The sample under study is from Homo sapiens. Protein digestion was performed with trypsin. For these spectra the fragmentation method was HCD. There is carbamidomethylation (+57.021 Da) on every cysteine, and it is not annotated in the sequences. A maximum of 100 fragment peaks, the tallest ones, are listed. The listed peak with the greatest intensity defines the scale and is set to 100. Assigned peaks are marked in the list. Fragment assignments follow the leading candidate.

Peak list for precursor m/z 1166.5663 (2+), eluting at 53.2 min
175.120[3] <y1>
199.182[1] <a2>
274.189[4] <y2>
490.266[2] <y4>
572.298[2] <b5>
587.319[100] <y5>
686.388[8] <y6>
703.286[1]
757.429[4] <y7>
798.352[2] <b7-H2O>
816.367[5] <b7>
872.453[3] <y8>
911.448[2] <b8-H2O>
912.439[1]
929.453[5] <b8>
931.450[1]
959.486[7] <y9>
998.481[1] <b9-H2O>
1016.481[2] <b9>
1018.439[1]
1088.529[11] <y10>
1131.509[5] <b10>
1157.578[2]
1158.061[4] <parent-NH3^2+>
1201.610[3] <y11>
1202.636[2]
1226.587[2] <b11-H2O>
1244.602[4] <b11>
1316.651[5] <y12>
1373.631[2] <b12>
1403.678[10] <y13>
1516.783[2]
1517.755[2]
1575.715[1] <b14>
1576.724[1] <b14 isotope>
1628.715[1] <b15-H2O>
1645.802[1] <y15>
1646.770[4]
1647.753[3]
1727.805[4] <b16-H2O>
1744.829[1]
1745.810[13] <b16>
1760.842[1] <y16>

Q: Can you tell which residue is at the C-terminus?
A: R, that is, arginine.

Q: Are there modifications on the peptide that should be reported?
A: Yes (deamidation on Q12).

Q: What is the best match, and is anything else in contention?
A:
  LLDTEDELSDIQ[Deamidated]SDAVPSEVR: high, 99%

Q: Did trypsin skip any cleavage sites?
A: No site was missed.

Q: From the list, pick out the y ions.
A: y1, y2, y4, y5, y6, y7, y8, y9, y10, y11, y12, y13, y15 and y16.